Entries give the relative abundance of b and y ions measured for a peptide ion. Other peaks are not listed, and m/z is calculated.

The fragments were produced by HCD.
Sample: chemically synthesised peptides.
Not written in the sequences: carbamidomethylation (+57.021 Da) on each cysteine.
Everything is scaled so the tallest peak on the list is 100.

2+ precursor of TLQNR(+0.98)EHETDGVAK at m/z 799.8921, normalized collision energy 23
147.113/29.0% <y_1>
215.139/16.0% <b_2>
218.150/57.0% <y_2>
343.198/16.0% <b_3>
374.240/96.0% <y_4>
457.241/13.0% <b_4>
489.267/6.0% <y_5>
590.314/24.0% <y_6>
614.326/7.0% <b_5>
628.797/29.0% <y_11^2+>
641.787/4.0% <b_11^2+>
691.321/7.0% <b_12^2+>
692.826/100.0% <y_12^2+>
719.357/18.0% <y_7>
726.839/7.0% <b_13^2+>
743.368/6.0% <b_6>
749.368/11.0% <y_13^2+>
856.416/37.0% <y_8>
880.427/13.0% <b_7>
985.458/64.0% <y_9>
1009.470/13.0% <b_8>
1142.544/6.0% <y_10>
1225.544/57.0% <b_10>
1256.587/21.0% <y_11>
1381.634/34.0% <b_12>
1452.671/18.0% <b_13>

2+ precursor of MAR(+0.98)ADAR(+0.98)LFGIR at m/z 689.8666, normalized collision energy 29
175.119/17.0% <y_1>
203.085/45.0% <b_2>
288.203/5.0% <y_2>
345.224/40.0% <y_3>
360.170/42.0% <b_3>
431.207/7.0% <b_4>
474.767/1.0% <y_8^2+>
492.293/45.0% <y_4>
510.285/3.0% <y_9^2+>
546.234/3.0% <b_5>
588.828/7.0% <y_10^2+>
605.377/54.0% <y_5>
617.271/2.0% <b_6>
624.346/2.0% <y_11^2+>
762.462/26.0% <y_6>
833.499/35.0% <y_7>
948.526/59.0% <y_8>
1019.563/100.0% <y_9>
1176.648/4.0% <y_10>
1247.686/2.0% <y_11>

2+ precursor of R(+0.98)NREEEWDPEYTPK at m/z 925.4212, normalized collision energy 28
147.113/5.0% <y_1>
244.166/94.0% <y_2>
345.213/20.0% <y_3>
508.277/11.0% <y_4>
671.787/5.0% <b_10^2+>
734.372/100.0% <y_6>
753.318/4.0% <b_11^2+>
803.842/4.0% <b_12^2+>
846.879/19.0% <y_13^2+>
1001.444/5.0% <b_7>
1035.478/4.0% <y_8>
1116.470/98.0% <b_8>
1342.566/14.0% <b_10>
1505.629/5.0% <b_11>
1606.677/16.0% <b_12>

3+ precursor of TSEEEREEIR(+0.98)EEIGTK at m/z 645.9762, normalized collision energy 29
147.113/6.0% <y_1>
189.087/44.0% <b_2>
248.160/4.0% <y_2>
305.182/13.0% <y_3>
318.130/2.0% <b_3>
366.662/1.0% <b_6^2+>
417.222/3.0% <y_7^2+>
418.266/13.0% <y_4>
473.764/7.0% <y_8^2+>
495.704/10.0% <b_8^2+>
547.309/9.0% <y_5>
552.246/2.0% <b_9^2+>
676.351/39.0% <y_6>
680.857/6.0% <y_11^2+>
745.378/17.0% <y_12^2+>
809.900/43.0% <y_13^2+>
833.436/16.0% <y_7>
861.358/2.0% <b_7>
874.421/100.0% <y_14^2+>
917.937/46.0% <y_15^2+>
946.520/2.0% <y_8>
990.401/26.0% <b_8>
1103.485/10.0% <b_9>

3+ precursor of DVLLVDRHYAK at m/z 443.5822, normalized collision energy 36
147.113/60.0% <y_1>
215.103/78.0% <b_2>
218.150/63.0% <y_2>
328.187/12.0% <b_3>
337.690/10.0% <y_5^2+>
381.213/23.0% <y_3>
395.204/8.0% <y_6^2+>
441.271/5.0% <b_4>
444.738/43.0% <y_7^2+>
501.280/59.0% <y_8^2+>
518.272/13.0% <y_4>
557.822/40.0% <y_9^2+>
674.373/31.0% <y_5>
789.400/50.0% <y_6>
811.467/1.0% <b_7>
888.469/100.0% <y_7>
1001.553/24.0% <y_8>

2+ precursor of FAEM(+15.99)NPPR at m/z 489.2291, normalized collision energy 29
175.119/27.0% <y_1>
219.113/59.0% <b_2>
272.172/20.0% <y_2>
315.655/6.0% <y_5^2+>
348.155/9.0% <b_3>
369.224/100.0% <y_3>
380.176/9.0% <y_6^2+>
415.695/20.0% <y_7^2+>
483.267/59.0% <y_4>
630.303/40.0% <y_5>
759.345/84.0% <y_6>
830.383/51.0% <y_7>